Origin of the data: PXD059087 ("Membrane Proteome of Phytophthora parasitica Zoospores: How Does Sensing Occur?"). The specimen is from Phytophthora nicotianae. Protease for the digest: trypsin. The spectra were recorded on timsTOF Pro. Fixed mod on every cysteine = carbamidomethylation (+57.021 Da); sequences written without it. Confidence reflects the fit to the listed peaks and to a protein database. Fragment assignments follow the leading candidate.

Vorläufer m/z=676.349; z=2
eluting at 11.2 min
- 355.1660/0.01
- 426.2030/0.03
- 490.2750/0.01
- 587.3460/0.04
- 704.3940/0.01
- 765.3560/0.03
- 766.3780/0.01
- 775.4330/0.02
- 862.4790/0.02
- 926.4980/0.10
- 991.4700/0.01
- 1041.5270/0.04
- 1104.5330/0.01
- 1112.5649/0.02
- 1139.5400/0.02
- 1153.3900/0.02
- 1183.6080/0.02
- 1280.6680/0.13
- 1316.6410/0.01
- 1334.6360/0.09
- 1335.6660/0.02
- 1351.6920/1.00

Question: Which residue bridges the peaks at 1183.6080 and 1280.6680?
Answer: A residue mass of 97.0528, that of proline (P), matches the observed gap of 97.0600.

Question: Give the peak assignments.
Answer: 587.3460 -> y5, 926.4980 -> y8 +PNQ, 1041.5270 -> y9 +D, 1112.5649 -> y10 +A, 1183.6080 -> y11 +A, 1280.6680 -> y12 +P, 426.2030 -> b5, 765.3560 -> b8 +PNQ, 991.4700 -> b10 +PE, 1104.5330 -> b11 +I, 1351.6920 -> precursor, 355.1660 -> internal QPE

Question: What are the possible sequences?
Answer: APAADPNQPEITK
Assignment confidence: high, 99%

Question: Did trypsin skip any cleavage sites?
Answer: No.

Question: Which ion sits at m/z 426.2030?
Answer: The peak at m/z 426.2030 belongs to b5, i.e. the first 5 residues (APAAD), charge 1+.